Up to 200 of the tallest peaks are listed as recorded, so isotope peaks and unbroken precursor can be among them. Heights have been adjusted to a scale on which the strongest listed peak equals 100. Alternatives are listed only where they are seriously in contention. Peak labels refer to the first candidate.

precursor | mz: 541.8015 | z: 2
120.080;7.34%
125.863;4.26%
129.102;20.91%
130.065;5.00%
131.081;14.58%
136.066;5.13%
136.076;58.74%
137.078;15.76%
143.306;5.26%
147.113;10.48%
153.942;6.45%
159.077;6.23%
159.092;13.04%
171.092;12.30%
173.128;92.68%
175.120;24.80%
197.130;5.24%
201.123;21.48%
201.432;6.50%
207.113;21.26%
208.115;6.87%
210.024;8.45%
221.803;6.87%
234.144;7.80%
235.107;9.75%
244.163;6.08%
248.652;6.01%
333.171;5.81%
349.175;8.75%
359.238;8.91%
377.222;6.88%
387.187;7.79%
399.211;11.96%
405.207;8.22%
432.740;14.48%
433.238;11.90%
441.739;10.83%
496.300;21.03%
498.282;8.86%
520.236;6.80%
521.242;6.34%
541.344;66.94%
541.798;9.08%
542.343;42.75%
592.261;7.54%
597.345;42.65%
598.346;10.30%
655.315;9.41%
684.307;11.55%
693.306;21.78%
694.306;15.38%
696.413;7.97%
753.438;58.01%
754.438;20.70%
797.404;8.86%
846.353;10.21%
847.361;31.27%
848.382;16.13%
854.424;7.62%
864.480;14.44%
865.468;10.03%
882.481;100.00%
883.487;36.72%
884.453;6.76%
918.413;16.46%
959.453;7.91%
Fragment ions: 882.481 y8, 173.128 a2, 753.438 y7, 597.345 y5, 883.487 y8 isotope, 175.120 y1, 201.123 b2, 496.300 y4, 754.438 y7 isotope, 432.740 y8-H2O^2+, 864.480 y8-H2O, 433.238 y8-H2O^2+ isotope, 441.739 y8^2+, 598.346 y5 isotope, 541.798 parent^2+, 359.238 y3, 498.282 y9^2+, 696.413 y6, 387.187 b4, 377.222 y7^2+
Putative peptide: SIEGVTHALR
Probability: 99%
Modified residues: none | Monoisotopic mass: 1081.5880 Da | Mass error: +0.4 ppm | Intensity explained: 47% | Bond coverage: 8 of 9 | Source protein: Bifunctional glutamate/proline--tRNA ligase (EPRS1, P07814) | Position in protein: 386-395 | Organism: Homo sapiens | Precursor neutral mass: 1081.588 Da | Peptide ends: one end was not made by the enzyme | Order not shown by the fragments: A8-L9

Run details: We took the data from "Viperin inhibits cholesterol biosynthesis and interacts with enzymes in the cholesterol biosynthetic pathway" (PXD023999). Biological source: Homo sapiens. Sample conditions: strain: HEK293T; material: cells; genotype: 3x-FLAG empty vector; treatment: anti-FLAG pull-down; extract: anti-FLAG immunoprecipitation. Digestion: trypsin. Which instrument and fragmentation? Orbitrap Fusion and HCD.